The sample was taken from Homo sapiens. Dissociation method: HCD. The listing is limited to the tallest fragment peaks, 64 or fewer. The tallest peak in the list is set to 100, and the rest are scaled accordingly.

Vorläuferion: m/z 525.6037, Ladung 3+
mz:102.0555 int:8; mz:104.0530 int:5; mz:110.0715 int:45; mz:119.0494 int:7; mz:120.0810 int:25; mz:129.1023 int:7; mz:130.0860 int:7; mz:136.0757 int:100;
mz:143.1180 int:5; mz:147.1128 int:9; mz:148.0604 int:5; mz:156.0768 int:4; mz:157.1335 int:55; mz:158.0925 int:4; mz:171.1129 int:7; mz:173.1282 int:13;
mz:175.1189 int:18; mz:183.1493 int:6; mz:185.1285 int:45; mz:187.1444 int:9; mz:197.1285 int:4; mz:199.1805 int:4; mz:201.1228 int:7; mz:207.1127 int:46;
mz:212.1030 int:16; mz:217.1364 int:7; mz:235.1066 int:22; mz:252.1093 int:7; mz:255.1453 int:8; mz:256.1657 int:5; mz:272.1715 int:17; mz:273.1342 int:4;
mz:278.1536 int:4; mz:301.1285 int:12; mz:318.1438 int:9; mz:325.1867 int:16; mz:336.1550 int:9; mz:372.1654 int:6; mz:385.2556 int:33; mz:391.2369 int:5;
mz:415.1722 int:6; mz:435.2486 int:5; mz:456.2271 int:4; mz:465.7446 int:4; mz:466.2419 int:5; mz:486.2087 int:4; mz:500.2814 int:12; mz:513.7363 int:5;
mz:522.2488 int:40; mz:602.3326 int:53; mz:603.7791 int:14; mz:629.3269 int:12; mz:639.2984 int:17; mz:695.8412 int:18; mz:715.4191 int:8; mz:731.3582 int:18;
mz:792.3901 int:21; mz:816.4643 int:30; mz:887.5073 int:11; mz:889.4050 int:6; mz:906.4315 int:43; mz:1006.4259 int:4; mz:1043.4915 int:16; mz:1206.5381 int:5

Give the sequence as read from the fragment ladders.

Converting the precursor at m/z 525.6037 (3+) to neutral mass gives 1573.789 Da.

In the y series, reading runs from the C-terminus and begins at water plus a proton (19.018):
y1 175.1189: +156.1011 = R
y2 272.1715: +97.0526 = P
y3 385.2556: +113.0841 = L/I
y4 500.2814: +115.0258 = D
y5 629.3269: +129.0455 = E
y6 792.3901: +163.0632 = Y
y7 906.4315: +114.0414 = N
y8 1043.4915: +137.0600 = H
How far from the last y ion to MH+? 531.31 = unidentified residues

That gives [gap 531.31]HNYEDLPR; these steps do not settle the rest. Any L could be I.

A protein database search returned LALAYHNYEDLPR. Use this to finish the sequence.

Gap 531.31 -> LALAY (531.306)
Calculated mass 1573.789 Da; observed 1573.789 Da.

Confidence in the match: secure
Assignments:
mz,ion
136.0757,imm. Y
157.1335,a2
207.1127,internal-AY-CO
110.0715,imm. H
185.1285,b2
906.4315,y7
522.2488,y8++
385.2556,y3
235.1066,internal-AY
792.3901,y6
175.1189,y1
695.8412,y11++
731.3582,y12++
272.1715,y2
639.2984,y10++
1043.4915,y8
603.7791,y9++
301.1285,internal-YH
500.2814,y4
629.3269,y5
102.0555,imm. E
255.1453,y2-NH3
252.1093,internal-HN
889.4050,y7-NH3
415.1722,internal-YHN
372.1654,internal-AYH
513.7363,y8-NH3++
256.1657,internal-ALA
273.1342,internal-YH-CO
158.0925,y1-NH3
486.2087,internal-AYHN